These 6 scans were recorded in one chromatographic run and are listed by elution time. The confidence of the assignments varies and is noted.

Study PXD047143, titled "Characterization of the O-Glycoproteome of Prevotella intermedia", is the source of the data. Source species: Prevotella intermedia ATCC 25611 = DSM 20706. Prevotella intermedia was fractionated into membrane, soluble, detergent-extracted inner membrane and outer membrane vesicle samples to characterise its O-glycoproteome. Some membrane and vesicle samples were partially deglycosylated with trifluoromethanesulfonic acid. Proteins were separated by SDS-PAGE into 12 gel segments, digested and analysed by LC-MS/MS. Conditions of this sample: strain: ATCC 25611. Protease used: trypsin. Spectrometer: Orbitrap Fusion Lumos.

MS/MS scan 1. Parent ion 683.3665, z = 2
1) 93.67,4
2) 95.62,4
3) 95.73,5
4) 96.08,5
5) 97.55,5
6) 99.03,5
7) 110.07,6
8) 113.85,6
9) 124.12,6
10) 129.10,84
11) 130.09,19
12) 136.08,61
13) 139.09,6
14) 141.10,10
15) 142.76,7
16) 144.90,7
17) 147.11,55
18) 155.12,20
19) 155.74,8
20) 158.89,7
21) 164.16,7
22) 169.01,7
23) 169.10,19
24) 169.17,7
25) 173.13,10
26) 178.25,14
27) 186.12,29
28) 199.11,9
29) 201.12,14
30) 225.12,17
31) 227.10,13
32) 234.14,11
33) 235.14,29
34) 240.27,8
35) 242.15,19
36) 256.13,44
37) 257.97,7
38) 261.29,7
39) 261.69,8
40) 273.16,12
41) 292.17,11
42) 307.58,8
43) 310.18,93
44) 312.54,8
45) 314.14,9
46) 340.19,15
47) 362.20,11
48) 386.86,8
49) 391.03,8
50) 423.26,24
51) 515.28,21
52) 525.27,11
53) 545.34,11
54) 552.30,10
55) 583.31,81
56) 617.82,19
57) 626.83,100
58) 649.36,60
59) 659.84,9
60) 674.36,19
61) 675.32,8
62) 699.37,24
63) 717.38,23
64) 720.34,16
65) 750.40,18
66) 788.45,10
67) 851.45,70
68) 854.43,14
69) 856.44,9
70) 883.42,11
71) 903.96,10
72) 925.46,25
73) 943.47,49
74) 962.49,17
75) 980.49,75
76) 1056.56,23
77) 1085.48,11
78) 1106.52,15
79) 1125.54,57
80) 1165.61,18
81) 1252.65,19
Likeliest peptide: ISK(+57.02)ETTPEIYK
Assignment confidence: 0.75
Other possibilities: other (0.25)
Neutral mass: 1364.718 Da
Assigned peaks:
129.10: y(1)-H2O
130.09: y(1)-NH3
136.08: imm(Y)
147.11: y(1)
173.13: a(2)
199.11: int TP
201.12: b(2)
227.10: int PE
273.16: int SK(+57.02)
292.17: y(2)-H2O
310.18: y(2)
340.19: int PEI
423.26: y(3)
515.28: b(4)
552.30: y(4)
583.31: y(9)(2+)
617.82: y(10)-H2O(2+)
626.83: y(10)(2+)
649.36: y(5)
674.36: prec-H2O(2+)
699.37: b(6)-H2O
717.38: b(6)
750.40: y(6)
851.45: y(7)
925.46: b(8)-H2O
943.47: b(8)
962.49: y(8)-H2O
980.49: y(8)
1056.56: b(9)
1165.61: y(9)
1252.65: y(10)

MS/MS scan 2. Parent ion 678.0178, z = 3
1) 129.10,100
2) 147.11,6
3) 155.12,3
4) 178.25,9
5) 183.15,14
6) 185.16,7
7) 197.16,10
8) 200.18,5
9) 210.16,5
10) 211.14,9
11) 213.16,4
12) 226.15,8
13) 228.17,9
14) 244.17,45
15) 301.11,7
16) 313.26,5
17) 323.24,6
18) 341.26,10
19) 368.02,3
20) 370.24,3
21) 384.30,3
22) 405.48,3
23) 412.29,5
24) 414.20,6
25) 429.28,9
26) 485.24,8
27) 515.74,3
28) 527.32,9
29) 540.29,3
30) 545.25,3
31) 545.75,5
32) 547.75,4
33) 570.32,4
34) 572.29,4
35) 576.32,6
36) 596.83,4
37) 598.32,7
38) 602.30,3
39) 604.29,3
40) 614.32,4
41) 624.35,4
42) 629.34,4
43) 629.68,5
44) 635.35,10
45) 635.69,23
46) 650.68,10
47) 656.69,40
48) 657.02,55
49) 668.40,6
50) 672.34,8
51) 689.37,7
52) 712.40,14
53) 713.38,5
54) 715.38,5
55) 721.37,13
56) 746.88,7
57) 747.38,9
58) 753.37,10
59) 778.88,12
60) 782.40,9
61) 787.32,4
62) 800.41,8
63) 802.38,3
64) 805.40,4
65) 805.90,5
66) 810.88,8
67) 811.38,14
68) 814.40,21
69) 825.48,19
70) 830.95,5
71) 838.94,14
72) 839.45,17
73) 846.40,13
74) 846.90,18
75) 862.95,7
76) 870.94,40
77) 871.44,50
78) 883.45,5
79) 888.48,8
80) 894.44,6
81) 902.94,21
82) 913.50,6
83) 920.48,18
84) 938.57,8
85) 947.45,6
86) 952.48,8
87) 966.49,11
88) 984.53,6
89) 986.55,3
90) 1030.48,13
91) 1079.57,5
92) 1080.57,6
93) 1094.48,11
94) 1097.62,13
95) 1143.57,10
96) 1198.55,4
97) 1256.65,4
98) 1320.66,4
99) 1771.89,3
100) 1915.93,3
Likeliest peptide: KVLADGGALIM(+31.99)MSHM(+15.99)GKPK
Assignment confidence: 0.50
Other possibilities: KVLADGGALIMM(+31.99)SHM(+15.99)GKPK (0.40)
Neutral mass: 2031.032 Da
Assigned peaks under the best match:
129.10: y(1)-H2O
147.11: y(1)
200.18: a(2)
210.16: b(2)-H2O
211.14: b(2)-NH3
226.15: y(2)-H2O
228.17: b(2)
244.17: y(2)
301.11: int ADGG
313.26: a(3)
323.24: b(3)-H2O
341.26: b(3)
384.30: a(4)
412.29: b(4)
429.28: y(4)
515.74: y(9)-CH4SO(2+)
527.32: b(5)
547.75: y(9)(2+)
572.29: y(10)-CH4SO(2+)
576.32: y(5)
602.30: y(17)(3+)
604.29: y(10)(2+)
656.69: prec-CH4SO(3+)
657.02: prec-CH4SO(3+) isotope
672.34: prec-NH3(3+)
712.40: b(8)
713.38: y(6)
721.37: y(14)-CH4SO(2+)
753.37: y(14)(2+)
778.88: y(15)-CH4SO(2+)
782.40: y(7)-H2O
800.41: y(7)
802.38: b(15)(2+)
810.88: y(15)(2+)
811.38: y(15)(2+) isotope
814.40: y(16)-CH4SO(2+)
825.48: b(9)
846.40: y(16)(2+)
846.90: y(16)(2+) isotope
870.94: y(17)-CH4SO(2+)
871.44: y(17)-CH4SO(2+) isotope
902.94: y(17)(2+)
920.48: y(18)-CH4SO(2+)
938.57: b(10)
952.48: y(18)(2+)
1030.48: y(9)-CH4SO
1094.48: y(9)
1143.57: y(10)-CH4SO
1256.65: y(11)-CH4SO
1320.66: y(11)

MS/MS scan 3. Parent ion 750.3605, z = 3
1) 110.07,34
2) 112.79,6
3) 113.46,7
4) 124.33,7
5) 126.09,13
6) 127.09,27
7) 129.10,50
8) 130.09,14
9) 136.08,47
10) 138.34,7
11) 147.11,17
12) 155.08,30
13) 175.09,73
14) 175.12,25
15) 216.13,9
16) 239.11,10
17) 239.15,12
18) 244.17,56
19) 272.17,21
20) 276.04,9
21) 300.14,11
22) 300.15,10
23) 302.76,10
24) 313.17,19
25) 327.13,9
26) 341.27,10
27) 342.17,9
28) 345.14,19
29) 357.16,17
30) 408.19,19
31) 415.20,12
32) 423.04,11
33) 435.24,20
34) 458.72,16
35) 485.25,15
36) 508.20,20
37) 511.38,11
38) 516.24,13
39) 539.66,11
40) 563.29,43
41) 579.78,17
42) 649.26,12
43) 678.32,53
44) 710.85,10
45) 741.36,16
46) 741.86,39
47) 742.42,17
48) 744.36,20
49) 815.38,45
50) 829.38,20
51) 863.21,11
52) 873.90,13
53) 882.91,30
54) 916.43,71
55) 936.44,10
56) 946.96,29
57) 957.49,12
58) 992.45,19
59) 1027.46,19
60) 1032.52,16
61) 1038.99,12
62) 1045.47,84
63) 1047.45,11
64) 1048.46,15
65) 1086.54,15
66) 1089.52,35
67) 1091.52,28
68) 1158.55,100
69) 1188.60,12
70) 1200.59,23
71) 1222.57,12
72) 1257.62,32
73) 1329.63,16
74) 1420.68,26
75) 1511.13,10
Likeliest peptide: GPW(+15.99)KSQEYVIETHDQYPR
Assignment confidence: 0.75
Other possibilities: other (0.25)
Neutral mass: 2248.060 Da
Assigned peaks:
110.07: imm(H)
127.09: a(2)
136.08: imm(Y)
155.08: b(2)
175.12: y(1)
216.13: int KS
239.11: int TH
272.17: y(2)
300.14: int PW(+15.99)
327.13: int SQE-H2O
345.14: int SQE
357.16: b(3)
408.19: y(6)(2+)
415.20: b(7)(2+)
435.24: y(3)
458.72: y(7)(2+)
485.25: b(4)
508.20: int SQEY
563.29: y(4)
579.78: y(9)(2+)
678.32: y(5)
710.85: y(11)(2+)
744.36: prec-H2O(3+)
815.38: y(6)
829.38: b(7)
873.90: y(14)-H2O(2+)
882.91: y(14)(2+)
916.43: y(7)
946.96: y(15)(2+)
992.45: b(8)
1027.46: y(8)-H2O
1038.99: y(16)-H2O(2+)
1045.47: y(8)
1091.52: b(9)
1158.55: y(9)
1257.62: y(10)
1420.68: y(11)

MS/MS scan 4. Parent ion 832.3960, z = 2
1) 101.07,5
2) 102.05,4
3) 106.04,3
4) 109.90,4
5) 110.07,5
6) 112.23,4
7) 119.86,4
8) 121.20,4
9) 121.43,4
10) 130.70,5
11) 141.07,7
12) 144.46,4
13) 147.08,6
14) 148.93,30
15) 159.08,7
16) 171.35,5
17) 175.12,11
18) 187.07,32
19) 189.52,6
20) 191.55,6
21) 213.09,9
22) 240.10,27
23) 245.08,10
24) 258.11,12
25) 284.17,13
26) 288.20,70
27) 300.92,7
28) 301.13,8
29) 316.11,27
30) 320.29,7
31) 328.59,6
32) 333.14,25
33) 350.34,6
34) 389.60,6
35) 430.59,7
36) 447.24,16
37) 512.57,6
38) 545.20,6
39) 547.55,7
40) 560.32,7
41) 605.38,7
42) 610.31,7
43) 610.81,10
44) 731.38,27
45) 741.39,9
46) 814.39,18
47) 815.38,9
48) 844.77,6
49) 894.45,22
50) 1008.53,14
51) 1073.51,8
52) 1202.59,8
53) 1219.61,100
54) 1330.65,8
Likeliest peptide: ADEQPDLYGNIYHK selected as M+1
Assignment confidence: 0.99
Elemental formula: C74H107N19O25
Intensity explained: 53%
Neutral mass: 1662.777 Da (M+1 peak)
Assigned peaks:
101.07: imm(Q)
102.05: imm(E)
110.07: imm(H)
159.08: a(2)
187.07: b(2)
213.09: int PD
240.10: int EQ-H2O
245.08: int DE
258.11: int EQ
284.17: y(2)
301.13: int YH
316.11: b(3)
447.24: y(3)
560.32: y(4)
610.31: y(10)(2+)
610.81: y(10)(2+) isotope
731.38: y(6)
894.45: y(7)
1202.59: y(10)-NH3
1219.61: y(10)
1330.65: y(11)-NH3

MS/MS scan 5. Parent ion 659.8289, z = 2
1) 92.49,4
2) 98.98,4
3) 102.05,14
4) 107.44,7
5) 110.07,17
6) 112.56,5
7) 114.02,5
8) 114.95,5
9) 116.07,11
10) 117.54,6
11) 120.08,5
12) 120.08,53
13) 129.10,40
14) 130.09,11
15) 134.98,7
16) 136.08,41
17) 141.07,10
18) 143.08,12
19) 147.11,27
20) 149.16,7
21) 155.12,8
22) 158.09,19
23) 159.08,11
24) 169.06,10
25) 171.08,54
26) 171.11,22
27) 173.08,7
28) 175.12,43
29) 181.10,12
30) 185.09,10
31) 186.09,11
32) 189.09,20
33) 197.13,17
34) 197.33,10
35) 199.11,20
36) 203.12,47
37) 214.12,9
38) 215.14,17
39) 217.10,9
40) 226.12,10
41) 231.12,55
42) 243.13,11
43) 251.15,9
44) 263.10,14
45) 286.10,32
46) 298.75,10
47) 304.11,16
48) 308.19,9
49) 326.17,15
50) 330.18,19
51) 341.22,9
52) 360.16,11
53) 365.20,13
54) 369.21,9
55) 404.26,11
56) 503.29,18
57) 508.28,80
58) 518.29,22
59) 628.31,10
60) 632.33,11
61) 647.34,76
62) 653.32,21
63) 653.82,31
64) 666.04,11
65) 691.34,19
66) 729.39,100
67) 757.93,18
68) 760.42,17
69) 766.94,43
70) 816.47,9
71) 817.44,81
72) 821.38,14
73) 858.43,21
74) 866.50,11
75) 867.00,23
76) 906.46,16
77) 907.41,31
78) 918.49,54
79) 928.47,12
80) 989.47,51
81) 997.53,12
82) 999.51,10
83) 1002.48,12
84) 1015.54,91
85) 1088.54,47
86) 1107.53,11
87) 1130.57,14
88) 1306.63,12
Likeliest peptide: MVVMEPETGAVR
Assignment confidence: 0.99
Elemental formula: C55H95N15O18S2
Intensity explained: 24%
Neutral mass: 1317.643 Da
Termini: one end was not made by the enzyme
Assigned peaks:
102.05: imm(E)
158.09: y(1)-NH3
175.12: y(1)
203.12: a(2)
231.12: b(2)
330.18: b(3)
360.16: int VME
365.20: y(7)(2+)
503.29: y(5)
729.39: y(7)
858.43: y(8)
989.47: y(9)
1088.54: y(10)

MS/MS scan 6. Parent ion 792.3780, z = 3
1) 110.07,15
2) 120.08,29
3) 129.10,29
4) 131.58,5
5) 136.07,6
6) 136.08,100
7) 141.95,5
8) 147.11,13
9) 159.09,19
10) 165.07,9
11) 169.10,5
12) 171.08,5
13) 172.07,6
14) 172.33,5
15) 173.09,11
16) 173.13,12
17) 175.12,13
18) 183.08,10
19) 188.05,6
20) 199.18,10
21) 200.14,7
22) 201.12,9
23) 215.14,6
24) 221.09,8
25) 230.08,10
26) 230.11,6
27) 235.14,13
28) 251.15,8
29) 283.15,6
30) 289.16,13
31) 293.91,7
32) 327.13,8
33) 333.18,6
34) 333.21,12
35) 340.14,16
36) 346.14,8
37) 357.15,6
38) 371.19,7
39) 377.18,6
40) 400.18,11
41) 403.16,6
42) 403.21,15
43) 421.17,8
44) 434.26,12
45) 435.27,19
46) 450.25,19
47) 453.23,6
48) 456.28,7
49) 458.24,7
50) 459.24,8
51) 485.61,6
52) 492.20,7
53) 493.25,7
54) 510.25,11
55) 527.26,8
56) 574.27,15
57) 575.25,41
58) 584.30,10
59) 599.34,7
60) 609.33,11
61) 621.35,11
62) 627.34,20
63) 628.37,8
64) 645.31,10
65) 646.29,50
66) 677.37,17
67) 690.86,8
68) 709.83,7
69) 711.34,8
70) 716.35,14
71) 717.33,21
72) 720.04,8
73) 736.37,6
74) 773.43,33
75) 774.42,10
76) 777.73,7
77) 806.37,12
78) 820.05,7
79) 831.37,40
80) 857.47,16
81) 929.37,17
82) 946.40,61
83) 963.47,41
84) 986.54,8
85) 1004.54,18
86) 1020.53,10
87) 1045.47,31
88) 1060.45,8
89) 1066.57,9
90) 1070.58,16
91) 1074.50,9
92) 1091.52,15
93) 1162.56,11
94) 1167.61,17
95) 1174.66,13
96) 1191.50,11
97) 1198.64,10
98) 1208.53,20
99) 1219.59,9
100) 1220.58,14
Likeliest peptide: IDKVTATQFYYVDNAAGN(+0.98)NNR
Assignment confidence: 0.85
Other possibilities: IDKVTATQFYYVDNAAGNN(+0.98)NR (0.05)
Elemental formula: C103H155N29O36
Intensity explained: 45%
Neutral mass: 2374.112 Da
Assigned peaks under the best match:
120.08: imm(F)
136.08: imm(Y)
173.09: int TA
175.12: y(1)
201.12: a(2)
230.08: int DN
230.11: int TQ
289.16: y(2)
327.13: int YY
377.18: int TQF
400.18: int VDNA
403.21: y(3)
456.28: b(4)
575.25: y(5)
584.30: b(10)(2+)
628.37: b(6)
646.29: y(6)
716.35: y(19)(3+)
717.33: y(7)
831.37: y(8)
857.47: b(8)
929.37: y(9)-NH3
946.40: y(9)
1004.54: b(9)
1045.47: y(10)
1167.61: b(10)
1191.50: y(11)-NH3
1208.53: y(11)